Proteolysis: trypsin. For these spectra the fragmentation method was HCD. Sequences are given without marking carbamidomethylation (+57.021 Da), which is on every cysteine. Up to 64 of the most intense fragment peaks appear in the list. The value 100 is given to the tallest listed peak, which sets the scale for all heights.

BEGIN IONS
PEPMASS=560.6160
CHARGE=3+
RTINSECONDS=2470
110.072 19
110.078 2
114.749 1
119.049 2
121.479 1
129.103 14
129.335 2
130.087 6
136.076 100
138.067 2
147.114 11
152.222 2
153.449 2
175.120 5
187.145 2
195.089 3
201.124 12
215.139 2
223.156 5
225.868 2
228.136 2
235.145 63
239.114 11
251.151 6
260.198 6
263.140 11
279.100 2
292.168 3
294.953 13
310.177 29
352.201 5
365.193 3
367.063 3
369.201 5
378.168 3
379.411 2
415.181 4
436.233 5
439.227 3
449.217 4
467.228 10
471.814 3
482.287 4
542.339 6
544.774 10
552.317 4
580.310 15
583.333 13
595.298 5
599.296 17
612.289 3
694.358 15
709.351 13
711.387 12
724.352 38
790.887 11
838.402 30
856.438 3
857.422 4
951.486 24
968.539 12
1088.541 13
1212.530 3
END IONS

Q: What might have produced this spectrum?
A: VYN(+0.98)LTHLNPSTEYK
Est. probability: 0.99

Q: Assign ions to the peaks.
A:
m/z 110.072: imm. H
m/z 129.103: y1-H2O+
m/z 130.087: y1-NH3+
m/z 136.076: imm. Y
m/z 147.114: y1+
m/z 187.145: int. LT-CO
m/z 215.139: int. LT
m/z 223.156: int. HL-CO
m/z 228.136: int. LN
m/z 235.145: a2+
m/z 239.114: int. TH
m/z 251.151: int. HL
m/z 263.140: b2+
m/z 279.100: int. YN(+0.98)
m/z 292.168: y2-H2O+
m/z 310.177: y2+
m/z 352.201: int. LTH
m/z 365.193: int. HLN
m/z 378.168: b3+
m/z 415.181: int. PSTE
m/z 467.228: int. N(+0.98)LTH
m/z 544.774: y9++
m/z 595.298: y10++
m/z 709.351: y12++
m/z 724.352: y6+
m/z 790.887: y13++
m/z 838.402: y7+
m/z 951.486: y8+
m/z 1088.541: y9+

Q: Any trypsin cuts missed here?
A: None.

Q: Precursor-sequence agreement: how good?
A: Calculated m/z: 560.6140; error: +3.5 ppm.